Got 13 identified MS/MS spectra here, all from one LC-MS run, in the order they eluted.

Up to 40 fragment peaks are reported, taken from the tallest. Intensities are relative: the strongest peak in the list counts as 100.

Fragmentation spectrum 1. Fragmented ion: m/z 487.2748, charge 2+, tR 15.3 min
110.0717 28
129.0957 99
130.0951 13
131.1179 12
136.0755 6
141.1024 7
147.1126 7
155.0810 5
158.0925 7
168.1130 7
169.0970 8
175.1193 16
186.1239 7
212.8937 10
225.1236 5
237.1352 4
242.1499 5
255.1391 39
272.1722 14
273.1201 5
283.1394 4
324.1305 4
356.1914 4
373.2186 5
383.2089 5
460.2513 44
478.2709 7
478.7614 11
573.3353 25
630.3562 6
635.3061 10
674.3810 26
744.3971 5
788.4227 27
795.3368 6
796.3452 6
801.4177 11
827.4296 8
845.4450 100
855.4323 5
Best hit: KGNTISTPR - 99%
Calculated monoisotopic mass: 972.5352 Da
Identified fragments: 175.1193 y1 | 272.1722 y2 | 373.2186 y3 | 460.2513 y4 | 573.3353 y5 | 674.3810 y6 | 788.4227 y7 | 845.4450 y8 | 186.1239 b2 | 158.0925 y1-NH3 | 356.1914 y3-NH3 | 827.4296 y8-H2O | 168.1130 b2-H2O | 169.0970 b2-NH3 | 283.1394 b3-NH3 | 383.2089 b4-H2O | 478.2709 precursor-H2O++ | 478.7614 precursor-NH3++ | 273.1201 int GNT

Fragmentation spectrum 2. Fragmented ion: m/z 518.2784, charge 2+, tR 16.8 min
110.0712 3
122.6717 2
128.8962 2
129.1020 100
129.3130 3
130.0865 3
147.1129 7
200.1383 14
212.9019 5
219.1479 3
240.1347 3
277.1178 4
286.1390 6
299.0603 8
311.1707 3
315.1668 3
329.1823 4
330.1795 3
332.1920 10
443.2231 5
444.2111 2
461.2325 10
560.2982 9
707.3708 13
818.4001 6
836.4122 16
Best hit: AKEFVENAK - 99%
Calculated monoisotopic mass: 1034.5397 Da
Identified fragments: 147.1129 y1 | 332.1920 y3 | 461.2325 y4 | 560.2982 y5 | 707.3708 y6 | 836.4122 y7 | 200.1383 b2 | 329.1823 b3 | 818.4001 b7 | 129.1020 y1-H2O | 130.0865 y1-NH3 | 315.1668 y3-NH3 | 443.2231 y4-H2O | 444.2111 y4-NH3 | 311.1707 b3-H2O | 277.1178 int EF

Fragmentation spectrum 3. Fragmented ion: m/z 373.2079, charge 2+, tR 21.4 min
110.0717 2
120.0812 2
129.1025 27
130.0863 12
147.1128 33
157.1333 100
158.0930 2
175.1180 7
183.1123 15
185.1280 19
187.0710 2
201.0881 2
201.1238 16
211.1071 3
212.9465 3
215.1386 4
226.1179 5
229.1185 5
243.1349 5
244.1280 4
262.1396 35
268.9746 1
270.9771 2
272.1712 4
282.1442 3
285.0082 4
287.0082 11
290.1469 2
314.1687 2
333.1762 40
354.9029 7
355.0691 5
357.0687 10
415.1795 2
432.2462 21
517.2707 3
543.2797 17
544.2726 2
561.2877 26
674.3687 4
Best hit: ALEVADK - 99%
Calculated monoisotopic mass: 744.4018 Da
Identified fragments: 147.1128 y1 | 262.1396 y2 | 333.1762 y3 | 432.2462 y4 | 561.2877 y5 | 674.3687 y6 | 185.1280 b2 | 314.1687 b3 | 129.1025 y1-H2O | 130.0863 y1-NH3 | 244.1280 y2-H2O | 543.2797 y5-H2O | 157.1333 a2 | 187.0710 int AD | 201.1238 int EV-CO | 211.1071 int EV-H2O | 215.1386 int LE-CO | 229.1185 int EV | 243.1349 int LE | 415.1795 int EVAD

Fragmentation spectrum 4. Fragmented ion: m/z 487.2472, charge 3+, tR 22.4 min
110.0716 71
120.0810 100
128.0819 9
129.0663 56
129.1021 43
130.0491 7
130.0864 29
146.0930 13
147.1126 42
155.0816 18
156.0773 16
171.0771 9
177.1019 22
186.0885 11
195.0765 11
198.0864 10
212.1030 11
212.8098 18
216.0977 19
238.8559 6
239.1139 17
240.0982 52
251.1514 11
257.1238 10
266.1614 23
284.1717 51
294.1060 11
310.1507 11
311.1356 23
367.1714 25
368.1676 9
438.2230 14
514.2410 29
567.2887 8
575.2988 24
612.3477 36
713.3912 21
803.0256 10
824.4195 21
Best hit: QQAGFSQTSQIHK - 90%
Calculated monoisotopic mass: 1458.7215 Da
Identified fragments: 147.1126 y1 | 284.1717 y2 | 612.3477 y5 | 713.3912 y6 | 257.1238 b2 | 129.1021 y1-H2O | 130.0864 y1-NH3 | 266.1614 y2-H2O | 824.4195 y7-NH3 | 239.1139 b2-H2O | 240.0982 b2-NH3 | 310.1507 b3-H2O | 311.1356 b3-NH3 | 367.1714 b4-H2O | 514.2410 b5-H2O | 129.0663 int AG | 198.0864 int SQ-H2O | 216.0977 int SQ | 251.1514 int IH | 110.0716 H immonium | 120.0810 F immonium

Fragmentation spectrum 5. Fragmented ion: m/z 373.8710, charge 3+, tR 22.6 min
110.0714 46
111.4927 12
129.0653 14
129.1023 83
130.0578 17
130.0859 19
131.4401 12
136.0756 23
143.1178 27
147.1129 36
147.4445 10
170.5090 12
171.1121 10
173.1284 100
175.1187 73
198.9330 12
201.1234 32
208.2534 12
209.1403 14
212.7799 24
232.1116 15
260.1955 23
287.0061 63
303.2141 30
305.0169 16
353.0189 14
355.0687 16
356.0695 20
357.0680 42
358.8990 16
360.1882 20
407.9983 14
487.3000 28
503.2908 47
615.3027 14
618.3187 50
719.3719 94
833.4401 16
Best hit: LSSLTDAEKR - 99%
Calculated monoisotopic mass: 1118.5932 Da
Identified fragments: 175.1187 y1 | 303.2141 y2 | 503.2908 y4 | 618.3187 y5 | 719.3719 y6 | 360.1882 y6++ | 201.1234 b2 | 173.1284 a2

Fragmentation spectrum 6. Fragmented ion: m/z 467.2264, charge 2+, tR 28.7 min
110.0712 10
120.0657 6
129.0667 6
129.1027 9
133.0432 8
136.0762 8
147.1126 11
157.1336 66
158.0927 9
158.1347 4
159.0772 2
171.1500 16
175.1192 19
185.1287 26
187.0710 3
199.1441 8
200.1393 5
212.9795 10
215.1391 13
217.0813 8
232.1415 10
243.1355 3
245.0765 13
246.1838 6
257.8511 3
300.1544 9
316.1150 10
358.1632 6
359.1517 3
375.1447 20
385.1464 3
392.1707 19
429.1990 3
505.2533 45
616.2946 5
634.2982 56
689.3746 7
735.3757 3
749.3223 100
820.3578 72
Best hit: LADELC(cam)GR - 99%
Calculated monoisotopic mass: 932.4386 Da
Identified fragments: 175.1192 y1 | 232.1415 y2 | 392.1707 y3 | 505.2533 y4 | 634.2982 y5 | 749.3223 y6 | 820.3578 y7 | 185.1287 b2 | 300.1544 b3 | 429.1990 b4 | 158.0927 y1-NH3 | 375.1447 y3-NH3 | 616.2946 y5-H2O | 157.1336 a2 | 159.0772 int AD-CO | 187.0710 int AD | 215.1391 int EL-CO | 217.0813 int DE-CO | 243.1355 int EL | 245.0765 int DE | 316.1150 int ADE | 358.1632 int DEL | 133.0432 C(cam) immonium | 158.1347 a2 13C

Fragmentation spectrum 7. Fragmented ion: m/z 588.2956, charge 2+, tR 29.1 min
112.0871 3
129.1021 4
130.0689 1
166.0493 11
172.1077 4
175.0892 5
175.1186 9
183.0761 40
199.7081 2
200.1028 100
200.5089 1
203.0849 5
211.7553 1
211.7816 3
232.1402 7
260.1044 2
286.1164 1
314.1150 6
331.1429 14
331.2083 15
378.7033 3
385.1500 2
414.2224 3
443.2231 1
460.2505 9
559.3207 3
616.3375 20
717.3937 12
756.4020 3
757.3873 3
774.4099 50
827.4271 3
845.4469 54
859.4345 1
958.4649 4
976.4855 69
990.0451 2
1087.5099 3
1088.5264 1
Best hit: AQMAGTGVEVGR - 99%
Calculated monoisotopic mass: 1174.5765 Da
Identified fragments: 175.1186 y1 | 232.1402 y2 | 331.2083 y3 | 460.2505 y4 | 559.3207 y5 | 616.3375 y6 | 717.3937 y7 | 774.4099 y8 | 845.4469 y9 | 976.4855 y10 | 200.1028 b2 | 331.1429 b3 | 443.2231 y4-NH3 | 756.4020 y8-H2O | 757.3873 y8-NH3 | 378.7033 y8-H2O++ | 414.2224 y9-H2O++ | 1087.5099 y11-NH3 | 183.0761 b2-NH3 | 314.1150 b3-NH3 | 385.1500 b4-NH3 | 172.1077 a2 | 175.0892 int MA-CO | 203.0849 int MA | 260.1044 int QM | 112.0871 R-NH3 immonium

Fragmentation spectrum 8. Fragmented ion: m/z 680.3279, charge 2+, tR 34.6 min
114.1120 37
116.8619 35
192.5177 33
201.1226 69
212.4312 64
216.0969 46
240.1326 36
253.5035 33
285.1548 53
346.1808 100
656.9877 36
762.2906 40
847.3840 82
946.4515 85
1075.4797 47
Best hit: NGLEVGVETDGNR - 90%
Calculated monoisotopic mass: 1358.6426 Da
Identified fragments: 346.1808 y3 | 847.3840 y8 | 946.4515 y9 | 285.1548 b3

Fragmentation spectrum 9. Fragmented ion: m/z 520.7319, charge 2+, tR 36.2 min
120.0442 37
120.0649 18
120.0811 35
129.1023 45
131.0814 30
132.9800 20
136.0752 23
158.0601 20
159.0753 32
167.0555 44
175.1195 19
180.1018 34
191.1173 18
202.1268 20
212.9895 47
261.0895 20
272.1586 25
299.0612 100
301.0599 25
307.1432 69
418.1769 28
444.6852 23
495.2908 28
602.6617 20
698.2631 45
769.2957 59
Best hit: TGLAMMEC(cam)K - 98%
Calculated monoisotopic mass: 1039.4501 Da
Identified fragments: 307.1432 y2 | 698.2631 y5 | 769.2957 y6 | 159.0753 b2 | 272.1586 b3 | 129.1023 y1-H2O | 418.1769 y3-H2O | 131.0814 a2

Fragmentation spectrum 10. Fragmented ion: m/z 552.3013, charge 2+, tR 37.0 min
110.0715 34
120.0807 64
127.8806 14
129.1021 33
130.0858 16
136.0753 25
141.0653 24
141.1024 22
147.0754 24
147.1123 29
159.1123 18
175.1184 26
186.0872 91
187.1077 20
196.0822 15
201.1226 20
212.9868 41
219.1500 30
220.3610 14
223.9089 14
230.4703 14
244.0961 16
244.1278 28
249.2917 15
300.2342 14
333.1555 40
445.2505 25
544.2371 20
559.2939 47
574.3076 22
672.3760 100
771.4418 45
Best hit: ANFVLNAQAR - 99%
Calculated monoisotopic mass: 1102.5883 Da
Identified fragments: 175.1184 y1 | 445.2505 y4 | 559.2939 y5 | 672.3760 y6 | 771.4418 y7 | 186.0872 b2 | 333.1555 b3 | 120.0807 F immonium

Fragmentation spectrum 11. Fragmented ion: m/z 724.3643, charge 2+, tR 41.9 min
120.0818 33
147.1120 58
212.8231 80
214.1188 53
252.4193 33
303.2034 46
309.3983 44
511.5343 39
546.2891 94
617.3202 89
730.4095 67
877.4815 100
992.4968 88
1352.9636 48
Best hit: VNNQDFLAGADGVK - 99%
Calculated monoisotopic mass: 1446.7103 Da
Identified fragments: 147.1120 y1 | 303.2034 y3 | 546.2891 y6 | 617.3202 y7 | 730.4095 y8 | 877.4815 y9 | 992.4968 y10 | 214.1188 b2 | 120.0818 F immonium

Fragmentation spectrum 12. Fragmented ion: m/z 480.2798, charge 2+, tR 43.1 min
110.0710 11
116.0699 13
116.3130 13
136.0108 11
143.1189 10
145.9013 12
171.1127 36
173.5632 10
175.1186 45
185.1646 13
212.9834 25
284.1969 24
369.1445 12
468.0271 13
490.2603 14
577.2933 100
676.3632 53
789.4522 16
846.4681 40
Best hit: IGLVSISDR - 99%
Calculated monoisotopic mass: 958.5447 Da
Identified fragments: 175.1186 y1 | 490.2603 y4 | 577.2933 y5 | 676.3632 y6 | 789.4522 y7 | 846.4681 y8 | 171.1127 b2 | 284.1969 b3 | 143.1189 a2

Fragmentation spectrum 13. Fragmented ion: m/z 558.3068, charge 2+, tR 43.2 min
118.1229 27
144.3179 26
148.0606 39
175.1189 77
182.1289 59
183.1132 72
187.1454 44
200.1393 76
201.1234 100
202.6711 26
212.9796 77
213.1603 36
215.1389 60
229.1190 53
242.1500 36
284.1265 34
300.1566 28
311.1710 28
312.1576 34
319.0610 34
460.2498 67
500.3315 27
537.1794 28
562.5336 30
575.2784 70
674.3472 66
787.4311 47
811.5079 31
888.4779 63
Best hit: QVTLVDGLDR - 99%
Calculated monoisotopic mass: 1114.5982 Da
Identified fragments: 175.1189 y1 | 460.2498 y4 | 575.2784 y5 | 674.3472 y6 | 787.4311 y7 | 888.4779 y8 | 311.1710 b3-H2O | 312.1576 b3-NH3 | 200.1393 a2

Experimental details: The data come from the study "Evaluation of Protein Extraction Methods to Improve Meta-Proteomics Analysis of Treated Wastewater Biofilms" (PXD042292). The study compares protein extraction methods for metaproteomics of reclaimed water biofilms. Six methods (B-PER, RIPA, PreOmics, SDS, AllPrep, Urea) were tested on a mixed culture of four bacteria, and the best four were then applied to non-chlorinated and chlorinated treated wastewater effluent biofilms. Proteolysis: trypsin. Recorded on Q Exactive HF.